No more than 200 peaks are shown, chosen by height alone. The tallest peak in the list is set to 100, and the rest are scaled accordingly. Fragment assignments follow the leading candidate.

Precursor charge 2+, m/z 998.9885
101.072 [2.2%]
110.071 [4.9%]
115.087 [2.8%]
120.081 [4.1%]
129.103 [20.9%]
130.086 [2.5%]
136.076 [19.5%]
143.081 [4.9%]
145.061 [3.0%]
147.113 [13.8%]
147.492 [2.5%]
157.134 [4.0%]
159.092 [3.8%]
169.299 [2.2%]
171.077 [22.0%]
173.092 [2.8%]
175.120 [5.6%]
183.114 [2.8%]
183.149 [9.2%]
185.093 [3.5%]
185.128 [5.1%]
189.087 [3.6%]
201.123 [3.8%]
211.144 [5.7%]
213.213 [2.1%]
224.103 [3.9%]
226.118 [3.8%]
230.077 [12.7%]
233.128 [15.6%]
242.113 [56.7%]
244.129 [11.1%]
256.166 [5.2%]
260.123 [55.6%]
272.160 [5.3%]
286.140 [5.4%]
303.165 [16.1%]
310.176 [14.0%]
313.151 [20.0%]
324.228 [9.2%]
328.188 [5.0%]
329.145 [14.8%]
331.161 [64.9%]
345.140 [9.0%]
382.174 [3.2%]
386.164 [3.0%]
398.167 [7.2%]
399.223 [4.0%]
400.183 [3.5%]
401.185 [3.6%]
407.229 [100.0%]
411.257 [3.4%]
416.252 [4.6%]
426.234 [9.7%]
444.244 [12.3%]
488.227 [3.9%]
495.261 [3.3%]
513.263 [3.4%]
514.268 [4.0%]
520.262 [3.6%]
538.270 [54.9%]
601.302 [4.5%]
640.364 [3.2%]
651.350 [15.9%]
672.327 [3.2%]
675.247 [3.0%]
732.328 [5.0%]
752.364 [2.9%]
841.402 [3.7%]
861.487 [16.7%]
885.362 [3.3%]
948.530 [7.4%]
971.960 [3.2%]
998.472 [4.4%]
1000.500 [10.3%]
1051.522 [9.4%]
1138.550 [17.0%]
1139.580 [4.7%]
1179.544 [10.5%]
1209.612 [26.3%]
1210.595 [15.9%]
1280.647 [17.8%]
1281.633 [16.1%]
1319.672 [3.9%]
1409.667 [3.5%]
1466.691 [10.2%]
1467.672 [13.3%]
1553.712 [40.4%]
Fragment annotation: 115.087: int. AA-CO | 129.103: y1-H2O | 130.086: y1-NH3 | 136.076: Y immonium | 143.081: int. AA | 145.061: int. SG | 147.113: y1 | 157.134: int. AL-CO | 171.077: b2-H2O | 173.092: int. TA | 183.114: int. LS-H2O | 183.149: int. PI-CO | 185.093: int. SP | 185.128: int. AL | 189.087: b2 | 201.123: int. LS | 211.144: int. PI | 226.118: int. TAA-H2O | 242.113: b3-H2O | 244.129: int. TAA | 256.166: int. AAL | 260.123: b3 | 272.160: int. ALS | 303.165: a4 | 310.176: y2 | 313.151: b4-H2O | 324.228: int. PII | 329.145: int. GEAA | 331.161: b4 | 345.140: int. SGEA | 401.185: int. CSPI | 407.229: y3 | 411.257: int. SPII | 416.252: a5 | 426.234: b5-H2O | 444.244: b5 | 513.263: b6-H2O | 538.270: y4 | 651.350: y5 | 841.402: b10-H2O | 861.487: y7 | 948.530: y8 | 1051.522: y9 | 1138.550: y10 | 1209.612: y11 | 1280.647: y12 | 1409.667: y13 | 1466.691: y14 | 1553.712: y15
Proposed sequence: STAALSGEAASCSPIIMPYK (prob. 99%)
Intensity explained: 78% | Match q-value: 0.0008 | Neutral mass: 1995.962 Da

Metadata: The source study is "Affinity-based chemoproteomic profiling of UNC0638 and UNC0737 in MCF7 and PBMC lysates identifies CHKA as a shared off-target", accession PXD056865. The biological material was derived from Homo sapiens. Sample conditions: strain: MCF7; material: whole cell lysate; extract: affinity pull-down on immobilised UNC0965 (biotinylated UNC0638). Proteins were cut into peptides with trypsin. The instrument was Q Exactive. Processing: isotope clusters collapsed and converted to charge 1; other peaks left as measured.